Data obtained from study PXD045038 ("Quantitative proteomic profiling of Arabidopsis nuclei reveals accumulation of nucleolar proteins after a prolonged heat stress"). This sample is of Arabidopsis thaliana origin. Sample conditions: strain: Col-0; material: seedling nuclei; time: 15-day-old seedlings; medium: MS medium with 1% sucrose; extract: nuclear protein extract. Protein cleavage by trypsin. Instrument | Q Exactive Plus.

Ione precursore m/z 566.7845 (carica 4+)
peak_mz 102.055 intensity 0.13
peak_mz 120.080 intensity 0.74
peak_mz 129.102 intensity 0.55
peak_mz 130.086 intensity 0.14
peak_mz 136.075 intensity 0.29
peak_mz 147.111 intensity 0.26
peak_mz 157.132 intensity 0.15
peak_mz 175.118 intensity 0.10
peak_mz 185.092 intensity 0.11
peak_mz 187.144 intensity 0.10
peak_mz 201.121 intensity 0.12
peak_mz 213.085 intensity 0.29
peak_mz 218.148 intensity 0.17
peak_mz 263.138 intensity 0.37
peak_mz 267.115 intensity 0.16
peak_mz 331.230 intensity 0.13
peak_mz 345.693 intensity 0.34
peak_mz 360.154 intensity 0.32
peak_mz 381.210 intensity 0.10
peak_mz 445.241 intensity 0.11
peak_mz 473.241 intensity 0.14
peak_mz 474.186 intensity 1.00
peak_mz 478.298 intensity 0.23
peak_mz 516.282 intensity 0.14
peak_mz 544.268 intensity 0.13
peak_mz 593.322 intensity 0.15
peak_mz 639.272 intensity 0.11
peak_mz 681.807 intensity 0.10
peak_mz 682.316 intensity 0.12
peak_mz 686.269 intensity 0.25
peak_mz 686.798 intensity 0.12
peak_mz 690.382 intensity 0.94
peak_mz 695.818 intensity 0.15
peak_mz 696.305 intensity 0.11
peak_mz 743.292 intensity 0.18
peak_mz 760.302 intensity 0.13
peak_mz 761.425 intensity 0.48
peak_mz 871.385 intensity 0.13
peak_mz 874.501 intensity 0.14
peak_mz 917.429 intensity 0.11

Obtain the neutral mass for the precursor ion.
2263.109 Da [(m/z − 1.00728) × 4].

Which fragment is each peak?
b4: 474.186
y6: 690.382
imm. F: 120.080
y1-H2O: 129.102
y7: 761.425
y6 2+: 345.693
int(PDF): 360.154
int(DP): 213.085
y1: 147.111
b6: 686.269
y4: 478.298
b7: 743.292
y2: 218.148
b13 2+: 695.818
y5: 593.322
y1-NH3: 130.086
y8: 874.501
b8: 871.385
y3: 331.230
b13-H2O 2+: 686.798
y2-NH3: 201.121
b12 2+: 639.272
int(DP-CO): 185.092
y7 2+: 381.210

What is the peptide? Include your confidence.
SRDDPN[Deamidated]GKFSDGLIAPDFLAK
Match confidence: high

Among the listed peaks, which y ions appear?
y1, y2, y3, y4, y5, y6, y7 and y8.

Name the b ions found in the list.
b4, b6, b7, b8, b12 and b13.